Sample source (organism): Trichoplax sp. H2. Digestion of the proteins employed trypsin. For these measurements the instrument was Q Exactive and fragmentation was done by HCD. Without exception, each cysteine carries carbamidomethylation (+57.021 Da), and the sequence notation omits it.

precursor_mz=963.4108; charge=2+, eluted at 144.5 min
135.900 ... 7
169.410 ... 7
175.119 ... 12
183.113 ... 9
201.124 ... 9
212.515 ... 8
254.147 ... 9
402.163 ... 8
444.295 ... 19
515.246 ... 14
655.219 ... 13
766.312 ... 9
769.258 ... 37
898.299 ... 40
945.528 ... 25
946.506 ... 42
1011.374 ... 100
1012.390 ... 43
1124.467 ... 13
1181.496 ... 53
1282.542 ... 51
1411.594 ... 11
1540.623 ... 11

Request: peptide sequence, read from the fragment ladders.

Since the precursor at m/z 963.4108 has charge 2+, its neutral mass is 1924.807 Da.

y series, C-terminal end first, starting from the mass of water plus a proton (19.018):
y1 175.119: +156.101 = R
y 655.219: +480.100 = residues left unassigned
y 769.258: +114.039 = N
y 898.299: +129.041 = E
y 1011.374: +113.075 = L/I
y 1124.467: +113.093 = L/I
y 1181.496: +57.029 = G
y 1282.542: +101.046 = T
y 1411.594: +129.052 = E
y 1540.623: +129.029 = E
Gap from the last y ion to MH+: 385.19 = residues left unassigned

Here is the b series, read from the N-terminus and starting from a proton (1.007):
b2 201.124: +200.117 = a mass that would fit L/I + S, or T + V
b 515.246: +314.122 = a mass that would fit Q + W

The complement of y 1540.623 lies 185.07 from b 201.124: a mass that would fit A + N, or G + Q

So far the sequence reads <200.117><185.07>EETGLLEN<480.100>R, with masses in place of the unread parts. Any L could be I.

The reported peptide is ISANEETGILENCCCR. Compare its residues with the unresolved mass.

200.117: IS, 200.116 by calculation
185.07: AN, 185.080 by calculation
480.100: C[Carbamidomethyl]C[Carbamidomethyl]C[Carbamidomethyl], 480.092 by calculation
Peptide mass: 1924.808 Da (calculated).

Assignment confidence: 99%
Fragment assignments: 175.119 -> y1+, 183.113 -> b2-H2O+, 201.124 -> b2+, 254.147 -> b3-H2O+, 402.163 -> SANE internal, 515.246 -> b5+, 655.219 -> y4+, 769.258 -> y5+, 898.299 -> y6+, 1011.374 -> y7+, 1124.467 -> y8+, 1181.496 -> y9+, 1282.542 -> y10+, 1411.594 -> y11+, 1540.623 -> y12+